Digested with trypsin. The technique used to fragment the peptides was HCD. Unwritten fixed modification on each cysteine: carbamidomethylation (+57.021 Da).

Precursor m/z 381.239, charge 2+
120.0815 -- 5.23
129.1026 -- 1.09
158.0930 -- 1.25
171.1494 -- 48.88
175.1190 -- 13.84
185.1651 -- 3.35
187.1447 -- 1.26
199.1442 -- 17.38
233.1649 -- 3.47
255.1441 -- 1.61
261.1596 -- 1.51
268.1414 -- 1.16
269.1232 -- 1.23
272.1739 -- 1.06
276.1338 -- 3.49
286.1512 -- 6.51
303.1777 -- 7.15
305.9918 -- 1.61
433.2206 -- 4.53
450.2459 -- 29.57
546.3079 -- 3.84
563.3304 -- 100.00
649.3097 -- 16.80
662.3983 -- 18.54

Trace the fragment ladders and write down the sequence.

At charge 2+, a precursor m/z of 381.239 gives a neutral mass of 760.463 Da.

y ions read from the C-terminal end; the starting point is water plus a proton (19.018):
y1 175.1190: +156.1012 = R
y2 303.1777: +128.0587 = Q
y3 450.2459: +147.0682 = F
y4 563.3304: +113.0845 = L/I
y5 662.3983: +99.0679 = V
How far from the last y ion to MH+? 99.07 = V

The spectrum is assigned to VVIFQR, calculated mass 760.460 Da. The mass differences alone cannot distinguish L from I.

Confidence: very high
Ions assigned: 120.0815 (F immonium), 158.0930 (y1-NH3), 171.1494 (a2), 175.1190 (y1), 199.1442 (b2), 233.1649 (int IF-CO), 261.1596 (int IF), 276.1338 (int FQ), 286.1512 (y2-NH3), 303.1777 (y2), 433.2206 (y3-NH3), 450.2459 (y3), 546.3079 (y4-NH3), 563.3304 (y4), 662.3983 (y5)